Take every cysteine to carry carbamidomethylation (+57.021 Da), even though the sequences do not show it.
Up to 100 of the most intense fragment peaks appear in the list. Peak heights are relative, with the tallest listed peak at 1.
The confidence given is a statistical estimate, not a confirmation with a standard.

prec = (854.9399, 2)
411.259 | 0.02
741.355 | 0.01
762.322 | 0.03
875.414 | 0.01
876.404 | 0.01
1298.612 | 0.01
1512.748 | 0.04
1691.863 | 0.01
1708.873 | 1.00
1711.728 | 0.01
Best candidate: PVK[hydroxyisobutyryl]YFIIQDSCPR [0.40]
Precursor neutral mass: 1707.865 Da
Annotated peaks:
411.259: b(3)
762.322: y(6)
875.414: y(7)
1298.612: y(10)
1512.748: y(11)
1708.873: p

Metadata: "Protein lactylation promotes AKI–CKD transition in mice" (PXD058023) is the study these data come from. Origin (species): Mus musculus. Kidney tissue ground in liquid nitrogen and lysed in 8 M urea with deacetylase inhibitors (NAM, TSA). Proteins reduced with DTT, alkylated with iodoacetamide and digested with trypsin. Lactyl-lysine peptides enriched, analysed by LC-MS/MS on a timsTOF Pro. Recorded for this sample: material: kidney. The peptides come from proteins digested with trypsin. Recorded on timsTOF Pro. The peak lists were processed by MaxQuant, which moves fragments of known charge to their 1+ m/z.